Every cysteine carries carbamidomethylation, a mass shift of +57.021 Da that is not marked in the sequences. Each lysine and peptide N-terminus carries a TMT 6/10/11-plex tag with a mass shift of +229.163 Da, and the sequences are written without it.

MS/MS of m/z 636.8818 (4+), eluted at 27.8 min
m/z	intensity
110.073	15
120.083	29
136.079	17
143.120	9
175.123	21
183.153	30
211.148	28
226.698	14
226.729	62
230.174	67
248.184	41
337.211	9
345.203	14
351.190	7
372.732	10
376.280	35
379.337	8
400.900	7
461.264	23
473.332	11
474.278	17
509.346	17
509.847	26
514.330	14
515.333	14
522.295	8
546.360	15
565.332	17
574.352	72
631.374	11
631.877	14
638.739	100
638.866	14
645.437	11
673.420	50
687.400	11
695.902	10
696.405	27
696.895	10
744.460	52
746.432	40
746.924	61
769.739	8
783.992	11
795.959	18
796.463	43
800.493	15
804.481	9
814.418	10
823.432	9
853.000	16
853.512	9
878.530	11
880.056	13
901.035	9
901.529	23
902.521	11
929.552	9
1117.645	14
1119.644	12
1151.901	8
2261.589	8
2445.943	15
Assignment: SGSIVAPLVTEEDFHKK
ID confidence: 99%
Other possibilities: -
Modified residues: only the fixed ones
Molecular formula: C107[13C]12H193N24[15N]3O33
Calculated mass: 2543.4568 Da
Mass error: +16.2 ppm
Backbone bonds with an ion: 10 of 16
Assignments: 376.280 -> y1; 509.346 -> y4(2+); 631.374 -> y6(2+); 695.902 -> y7(2+); 746.432 -> y8(2+); 795.959 -> y9(2+); 901.035 -> y11(2+); 461.264 -> b3; 574.352 -> b4; 673.420 -> b5; 744.460 -> b6; 687.400 -> y7-17(2+); 546.360 -> a4; 110.073 -> immonium H; 120.083 -> immonium F; 230.174 -> intact tag; 631.877 -> y6(2+) M+1; 746.924 -> y8(2+) M+1

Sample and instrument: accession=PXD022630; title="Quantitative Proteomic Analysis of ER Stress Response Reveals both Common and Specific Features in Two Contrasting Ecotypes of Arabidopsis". Organism(s): Arabidopsis thaliana. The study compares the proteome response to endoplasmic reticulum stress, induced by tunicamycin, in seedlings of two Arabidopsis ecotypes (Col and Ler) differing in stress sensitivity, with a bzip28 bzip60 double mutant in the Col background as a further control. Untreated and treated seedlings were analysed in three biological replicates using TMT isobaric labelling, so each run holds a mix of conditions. Sample conditions: material: whole seedlings. The digest was prepared with trypsin. Instrument = Q Exactive; fragmentation = HCD.